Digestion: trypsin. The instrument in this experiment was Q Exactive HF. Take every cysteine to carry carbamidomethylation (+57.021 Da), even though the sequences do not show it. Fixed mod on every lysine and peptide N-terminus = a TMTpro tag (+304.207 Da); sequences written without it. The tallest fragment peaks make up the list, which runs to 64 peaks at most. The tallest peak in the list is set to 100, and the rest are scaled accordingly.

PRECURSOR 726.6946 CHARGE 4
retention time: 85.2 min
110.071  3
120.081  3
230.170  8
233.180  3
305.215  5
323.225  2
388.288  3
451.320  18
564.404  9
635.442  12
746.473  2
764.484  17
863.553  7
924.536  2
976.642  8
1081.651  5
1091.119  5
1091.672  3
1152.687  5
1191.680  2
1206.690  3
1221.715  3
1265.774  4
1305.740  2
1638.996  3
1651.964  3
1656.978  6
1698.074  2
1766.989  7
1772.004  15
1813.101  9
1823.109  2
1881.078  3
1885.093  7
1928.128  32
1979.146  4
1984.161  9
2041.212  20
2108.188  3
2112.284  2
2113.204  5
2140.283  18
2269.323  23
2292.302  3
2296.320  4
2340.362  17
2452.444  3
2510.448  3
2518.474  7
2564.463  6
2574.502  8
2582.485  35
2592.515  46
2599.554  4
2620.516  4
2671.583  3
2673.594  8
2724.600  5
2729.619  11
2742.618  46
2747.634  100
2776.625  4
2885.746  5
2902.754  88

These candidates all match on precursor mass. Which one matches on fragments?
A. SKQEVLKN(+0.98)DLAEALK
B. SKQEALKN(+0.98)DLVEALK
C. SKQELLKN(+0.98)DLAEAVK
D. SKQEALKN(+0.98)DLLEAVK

Answer: B

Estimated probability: 0.99
Annotation: 451.32 y1 | 564.40 y2 | 635.44 y3 | 764.48 y4 | 863.55 y5 | 976.64 y6 | 1091.67 y7 | 1206.69 y8 | 1639.00 y9 | 1823.11 y11 | 1081.65 b4 | 1152.69 b5 | 1265.77 b6 | 1698.07 b7 | 1813.10 b8 | 1928.13 b9 | 2041.21 b10 | 2140.28 b11 | 2269.32 b12 | 2340.36 b13 | 746.47 y4-H2O | 2112.28 a11 | 305.22 whole tag